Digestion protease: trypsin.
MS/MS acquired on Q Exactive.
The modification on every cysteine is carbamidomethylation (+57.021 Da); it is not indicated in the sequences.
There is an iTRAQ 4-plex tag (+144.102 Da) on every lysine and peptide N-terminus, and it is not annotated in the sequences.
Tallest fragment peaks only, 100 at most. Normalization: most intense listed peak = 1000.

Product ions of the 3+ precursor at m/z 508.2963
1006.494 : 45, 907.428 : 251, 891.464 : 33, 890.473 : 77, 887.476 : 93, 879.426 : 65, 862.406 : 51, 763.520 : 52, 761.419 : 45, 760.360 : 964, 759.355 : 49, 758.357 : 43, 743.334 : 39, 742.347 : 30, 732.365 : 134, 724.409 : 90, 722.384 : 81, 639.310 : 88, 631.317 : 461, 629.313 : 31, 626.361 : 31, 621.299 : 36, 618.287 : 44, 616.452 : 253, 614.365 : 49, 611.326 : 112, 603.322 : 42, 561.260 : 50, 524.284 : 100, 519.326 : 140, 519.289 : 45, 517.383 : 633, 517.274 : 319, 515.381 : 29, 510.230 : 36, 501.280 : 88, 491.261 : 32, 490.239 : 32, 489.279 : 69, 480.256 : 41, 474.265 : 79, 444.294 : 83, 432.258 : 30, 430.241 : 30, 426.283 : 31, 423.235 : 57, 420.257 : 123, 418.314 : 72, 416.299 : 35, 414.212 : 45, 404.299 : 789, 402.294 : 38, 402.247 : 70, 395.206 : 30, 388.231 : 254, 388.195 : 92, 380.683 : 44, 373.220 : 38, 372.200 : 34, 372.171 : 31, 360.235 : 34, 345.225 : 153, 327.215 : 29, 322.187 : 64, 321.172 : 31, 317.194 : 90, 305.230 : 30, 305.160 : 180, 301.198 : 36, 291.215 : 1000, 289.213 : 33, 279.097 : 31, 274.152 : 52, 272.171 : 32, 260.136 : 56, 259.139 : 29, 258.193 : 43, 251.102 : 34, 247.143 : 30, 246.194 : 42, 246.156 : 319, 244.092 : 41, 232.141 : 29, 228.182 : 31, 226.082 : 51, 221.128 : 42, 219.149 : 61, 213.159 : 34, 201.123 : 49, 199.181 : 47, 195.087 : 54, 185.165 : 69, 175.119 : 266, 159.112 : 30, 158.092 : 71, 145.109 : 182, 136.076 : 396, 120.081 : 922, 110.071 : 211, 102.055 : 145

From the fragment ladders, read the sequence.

In neutral form, the 3+ precursor at m/z 508.2963 has a mass of 1521.867 Da.

Here is the y series, read from the C-terminus and starting from water plus a proton (19.018):
y1 291.215: +272.197 = K(+144.10)
y2 404.299: +113.084 = L/I
y3 517.383: +113.084 = L/I
y4 616.452: +99.069 = V
y5 763.520: +147.068 = F
Difference between MH+ and the last y ion: 759.35 = a gap, not read here

Series: b; read from: N-terminus; start: a proton (1.007):
b1 246.156: +245.149 = T with the terminal +144.10
b2 317.194: +71.038 = A
b3 388.231: +71.037 = A
b4 517.274: +129.043 = E
b5 631.317: +114.043 = N
b6 760.360: +129.043 = E
b7 907.428: +147.068 = F
b8 1006.494: +99.066 = V
Beyond the last b ion, up to the whole peptide (MH+, less water): 498.37 = a gap, not read here

The assignment is TAAENEFVLLK, and calculation gives its mass as 1521.865 Da. Caveat: nothing in these steps tells L from I.

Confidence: high
Peak labels:
102.06	Imm-E
120.08	Imm-F
145.11	cleaved tag
185.17	internal VL-28
213.16	internal VL
219.15	internal FV-28
226.08	internal EN-18
244.09	internal EN
246.16	b1
247.14	internal FV
291.22	y1
317.19	b2
360.24	a3
388.23	b3
404.30	y2
489.28	a4
517.27	b4
517.38	y3
603.32	a5
616.45	y4
631.32	b5
732.37	a6
742.35	b6-18
743.33	b6-17
760.36	b6
763.52	y5
907.43	b7
1006.49	b8